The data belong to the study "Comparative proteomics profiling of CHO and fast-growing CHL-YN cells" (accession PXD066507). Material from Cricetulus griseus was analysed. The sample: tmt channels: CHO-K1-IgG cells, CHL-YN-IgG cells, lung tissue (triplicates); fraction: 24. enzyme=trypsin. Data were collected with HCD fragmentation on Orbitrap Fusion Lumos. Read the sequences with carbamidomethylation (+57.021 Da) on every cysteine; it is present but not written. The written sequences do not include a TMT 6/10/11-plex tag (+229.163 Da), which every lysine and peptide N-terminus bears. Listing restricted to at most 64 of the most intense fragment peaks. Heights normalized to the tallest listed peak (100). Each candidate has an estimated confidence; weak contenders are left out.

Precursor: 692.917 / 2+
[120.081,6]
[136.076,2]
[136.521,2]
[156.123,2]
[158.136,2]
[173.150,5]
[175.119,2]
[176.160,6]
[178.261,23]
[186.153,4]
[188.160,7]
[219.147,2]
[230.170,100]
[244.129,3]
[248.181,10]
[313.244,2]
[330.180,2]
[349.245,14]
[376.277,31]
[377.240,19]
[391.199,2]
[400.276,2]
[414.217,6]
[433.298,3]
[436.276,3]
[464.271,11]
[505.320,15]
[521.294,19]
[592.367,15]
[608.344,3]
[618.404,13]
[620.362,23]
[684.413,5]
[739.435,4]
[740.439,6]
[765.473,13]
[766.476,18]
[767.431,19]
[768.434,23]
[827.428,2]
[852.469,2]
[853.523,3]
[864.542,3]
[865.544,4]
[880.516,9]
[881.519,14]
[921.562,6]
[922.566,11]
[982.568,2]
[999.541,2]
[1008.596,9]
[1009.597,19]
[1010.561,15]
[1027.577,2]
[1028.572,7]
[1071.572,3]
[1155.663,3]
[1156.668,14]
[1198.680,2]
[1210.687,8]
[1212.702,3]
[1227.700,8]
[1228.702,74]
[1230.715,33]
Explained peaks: 376.277: y1 +K | 505.320: y2 +E | 618.404: y3 +L | 765.473: y4 +F | 864.542: y5 +V | 921.562: y6 +G | 1008.596: y7 +S | 377.240: b1 +F | 464.271: b2 +S | 521.294: b3 +G | 620.362: b4 +V | 767.431: b5 +F | 880.516: b6 +L | 349.245: a1 | 436.276: a2 | 592.367: a4 | 739.435: a5 | 244.129: internal SGV | 391.199: internal SGVF | 120.081: immonium F | 230.170: intact tag
Rank 1: FSGVFLEK
Chance of being right: 0.99
Close rivals: n/a
Mods: only the fixed ones
Formula: C61[13C]8H107N11[15N]2O16
Calculated monoisotopic mass: 1383.8168 Da
Cleavages seen: 7 of 7
From protein: Indolethylamine N-methyltransferase (Inmt, G3HJL9)
Protein positions: 212-219
Precursor neutral mass: 1383.819 Da
Stretches of unproven order: none